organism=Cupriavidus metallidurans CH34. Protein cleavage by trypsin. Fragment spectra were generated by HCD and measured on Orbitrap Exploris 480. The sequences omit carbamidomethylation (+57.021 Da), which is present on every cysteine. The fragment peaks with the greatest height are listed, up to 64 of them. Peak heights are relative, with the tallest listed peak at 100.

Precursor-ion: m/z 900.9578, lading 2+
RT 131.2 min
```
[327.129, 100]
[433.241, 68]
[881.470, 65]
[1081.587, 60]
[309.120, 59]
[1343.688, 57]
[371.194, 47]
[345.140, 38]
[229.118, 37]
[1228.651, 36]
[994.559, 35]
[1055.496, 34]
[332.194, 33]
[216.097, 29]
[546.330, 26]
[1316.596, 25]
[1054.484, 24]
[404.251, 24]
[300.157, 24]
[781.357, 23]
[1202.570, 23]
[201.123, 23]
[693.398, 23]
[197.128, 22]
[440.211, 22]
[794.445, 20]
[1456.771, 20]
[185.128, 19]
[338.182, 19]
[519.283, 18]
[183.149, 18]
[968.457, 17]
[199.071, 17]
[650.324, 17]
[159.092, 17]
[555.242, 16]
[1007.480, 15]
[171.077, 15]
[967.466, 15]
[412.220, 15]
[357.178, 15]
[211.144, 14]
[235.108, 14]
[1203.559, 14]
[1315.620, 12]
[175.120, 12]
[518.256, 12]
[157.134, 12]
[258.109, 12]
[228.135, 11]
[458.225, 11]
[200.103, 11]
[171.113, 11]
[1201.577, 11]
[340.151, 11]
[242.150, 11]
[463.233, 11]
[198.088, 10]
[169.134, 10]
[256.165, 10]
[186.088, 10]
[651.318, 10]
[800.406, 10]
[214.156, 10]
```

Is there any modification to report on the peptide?
Negative.

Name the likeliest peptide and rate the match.
ESQIDFSLSTFITGQK
Match confidence: confident
Runners-up: none

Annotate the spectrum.
327.129: b3-H2O | 433.241: y4 | 881.470: y8 | 1081.587: y10 | 1343.688: y12 | 345.140: b3 | 229.118: internal ID | 1228.651: y11 | 994.559: y9 | 332.194: y3 | 216.097: internal SQ | 546.330: y5 | 201.123: internal SL | 693.398: y6 | 440.211: b4-H2O | 794.445: y7 | 1456.771: y13 | 199.071: b2-H2O | 555.242: b5-H2O | 1007.480: b9 | 357.178: internal QID | 235.108: internal FS | 458.225: b4 | 242.150: internal QI | 198.088: internal SQ-H2O | 186.088: internal GQ | 214.156: internal QI-CO

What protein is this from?
Amino-acid-binding periplasmic abc transporter protein (Rmet_0690, Q1LQK0), residues 115 to 130.

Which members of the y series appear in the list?
y3, y4, y5, y6, y7, y8, y9, y10, y11, y12 and y13.

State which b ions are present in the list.
b3, b4 and b9.

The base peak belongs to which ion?
Ion: b3-H2O. m/z: 327.129. Corresponds to the first 3 residues (ESQ), charge 1+ after loss of water.